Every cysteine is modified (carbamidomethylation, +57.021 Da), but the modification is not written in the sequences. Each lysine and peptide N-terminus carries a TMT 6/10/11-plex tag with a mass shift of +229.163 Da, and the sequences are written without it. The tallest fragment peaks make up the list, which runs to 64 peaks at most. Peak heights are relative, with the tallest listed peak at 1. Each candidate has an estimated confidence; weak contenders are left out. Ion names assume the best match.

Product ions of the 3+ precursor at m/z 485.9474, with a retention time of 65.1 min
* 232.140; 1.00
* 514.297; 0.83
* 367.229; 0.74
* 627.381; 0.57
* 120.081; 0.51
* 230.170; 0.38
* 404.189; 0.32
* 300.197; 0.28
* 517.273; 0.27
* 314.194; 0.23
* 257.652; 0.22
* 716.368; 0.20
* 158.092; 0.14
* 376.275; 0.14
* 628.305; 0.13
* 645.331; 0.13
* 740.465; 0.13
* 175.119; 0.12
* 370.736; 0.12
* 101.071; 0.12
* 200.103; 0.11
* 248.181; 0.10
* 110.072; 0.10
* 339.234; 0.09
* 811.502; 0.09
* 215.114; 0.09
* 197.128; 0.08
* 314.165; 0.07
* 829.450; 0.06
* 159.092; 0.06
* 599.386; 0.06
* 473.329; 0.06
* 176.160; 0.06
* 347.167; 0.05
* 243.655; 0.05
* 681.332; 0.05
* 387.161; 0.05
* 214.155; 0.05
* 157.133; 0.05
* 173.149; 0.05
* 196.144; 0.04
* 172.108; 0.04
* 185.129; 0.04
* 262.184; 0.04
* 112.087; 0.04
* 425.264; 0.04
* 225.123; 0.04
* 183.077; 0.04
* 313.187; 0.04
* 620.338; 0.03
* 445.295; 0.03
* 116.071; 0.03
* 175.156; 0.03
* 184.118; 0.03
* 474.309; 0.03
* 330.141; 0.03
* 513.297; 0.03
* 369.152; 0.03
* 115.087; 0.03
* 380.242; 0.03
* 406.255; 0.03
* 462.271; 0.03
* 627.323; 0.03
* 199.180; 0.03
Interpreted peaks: imm Q 101.071; imm H 110.072; imm R-NH3 112.087; imm F 120.081; LA-CO internal 157.133; y1-NH3 158.092; AQ-CO internal 172.108; y1 175.119; b1^2+ 184.118; LA internal 185.129; AQ internal 200.103; y2-NH3 215.114; cleaved tag 230.170; y2 232.140; b2^2+ 257.652; LAQ internal 313.187; y6-H2O^2+ 314.165; b3^2+ 314.194; y3-NH3 330.141; a1 339.234; y3 347.167; b1 367.229; b4^2+ 370.736; y4-NH3 387.161; y4 404.189; b5^2+ 406.255; b2 514.297; y5 517.273; a3 599.386; y6-H2O 627.323; b3 627.381; y6-NH3 628.305; y6 645.331; y7 716.368; b4 740.465; b5 811.502; y8 829.450
Interpretation: HFLLAQLGDGR, almost certain, 99%
PTMs: only the fixed ones
Elemental formula: C63[13C]4H107N18[15N]O17
Calculated mass: 1454.8197 Da
Precursor mass error: +0.5 ppm
Intensity explained: 83%
Taxon: Mus musculus

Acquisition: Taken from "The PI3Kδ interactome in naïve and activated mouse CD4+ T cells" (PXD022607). Species of origin: Mus musculus. The digesting enzyme was trypsin. These are HCD spectra acquired on Q Exactive Plus.